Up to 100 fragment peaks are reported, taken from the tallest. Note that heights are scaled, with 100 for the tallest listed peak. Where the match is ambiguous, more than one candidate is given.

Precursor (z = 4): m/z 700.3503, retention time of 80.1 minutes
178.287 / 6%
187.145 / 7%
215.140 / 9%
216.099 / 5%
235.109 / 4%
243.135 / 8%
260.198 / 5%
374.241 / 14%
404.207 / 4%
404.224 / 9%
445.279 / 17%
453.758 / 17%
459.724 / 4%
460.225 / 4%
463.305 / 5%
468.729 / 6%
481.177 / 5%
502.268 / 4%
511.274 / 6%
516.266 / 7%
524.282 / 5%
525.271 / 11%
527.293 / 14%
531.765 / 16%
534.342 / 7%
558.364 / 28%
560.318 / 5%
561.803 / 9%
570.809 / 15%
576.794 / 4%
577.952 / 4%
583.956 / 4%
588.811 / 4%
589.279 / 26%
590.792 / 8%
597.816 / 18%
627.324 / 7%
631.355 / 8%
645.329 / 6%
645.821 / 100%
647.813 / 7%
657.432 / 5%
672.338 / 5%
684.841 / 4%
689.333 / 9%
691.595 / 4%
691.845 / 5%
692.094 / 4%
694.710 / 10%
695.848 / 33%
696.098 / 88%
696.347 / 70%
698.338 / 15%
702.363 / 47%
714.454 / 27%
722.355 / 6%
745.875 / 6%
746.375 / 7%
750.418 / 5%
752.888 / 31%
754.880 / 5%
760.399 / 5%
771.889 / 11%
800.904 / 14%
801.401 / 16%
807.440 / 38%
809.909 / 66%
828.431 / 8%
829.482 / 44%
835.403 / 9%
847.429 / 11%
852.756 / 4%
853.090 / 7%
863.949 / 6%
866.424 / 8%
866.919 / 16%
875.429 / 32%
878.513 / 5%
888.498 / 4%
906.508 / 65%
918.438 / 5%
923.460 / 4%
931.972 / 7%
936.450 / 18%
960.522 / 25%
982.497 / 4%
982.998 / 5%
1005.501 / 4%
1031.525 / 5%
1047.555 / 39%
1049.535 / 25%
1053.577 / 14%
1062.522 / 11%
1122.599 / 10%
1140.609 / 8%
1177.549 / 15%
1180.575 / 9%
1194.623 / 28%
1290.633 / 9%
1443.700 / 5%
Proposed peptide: IEKDWYTLMNTIIN(deam)GSASEADAARK [confident, 99%]
Mods: deamidation on N14
Chemical formula: C121H192N32O42S
Precursor mass error: +4.6 ppm
Share of listed intensity explained: 59%
Backbone bonds with an ion: 16 of 24
Protein's organism: Escherichia coli
Precursor neutral mass: 2797.372 Da
Peak annotations: 215.140 (a2), 216.099 (int NT), 243.135 (b2), 459.724 (b7-18^2+), 460.225 (int TLMN), 468.729 (b7^2+), 516.266 (b8-18^2+), 525.271 (b8^2+), 531.765 (y11^2+), 560.318 (y5), 583.956 (y17^3+), 589.279 (y12^2+), 590.792 (b9^2+), 631.355 (y6), 645.821 (y13^2+), 647.813 (b10^2+), 672.338 (b5), 689.333 (b11-18^2+), 695.848 (prec-18^4+), 696.098 (prec-17^4+), 696.347 (prec-17^4+ isotope), 698.338 (b11^2+), 702.363 (y14^2+), 745.875 (b12-18^2+), 746.375 (b12-18^2+ isotope), 752.888 (y15^2+), 754.880 (b12^2+), 760.399 (y7), 800.904 (y16-18^2+), 801.401 (y16-17^2+), 809.909 (y16^2+), 835.403 (b6), 847.429 (y8), 852.756 (y23^3+), 853.090 (y23^3+ isotope), 866.424 (y17-18^2+), 866.919 (y17-17^2+), 875.429 (y17^2+), 918.438 (b7-18), 923.460 (y18-17^2+), 931.972 (y18^2+), 936.450 (b7), 982.497 (y19^2+), 982.998 (y19^2+ isotope), 1005.501 (y10), 1031.525 (b8-18), 1049.535 (b8), 1062.522 (y11), 1177.549 (y12), 1180.575 (b9), 1290.633 (y13)

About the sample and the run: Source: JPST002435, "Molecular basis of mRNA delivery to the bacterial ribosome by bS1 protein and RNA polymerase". In terms of species, the sample is from Escherichia coli. Sample conditions: fraction: peptide SEC fraction 8. The proteins underwent trypsin digestion. Instrument = Orbitrap Fusion Lumos; fragmentation = HCD.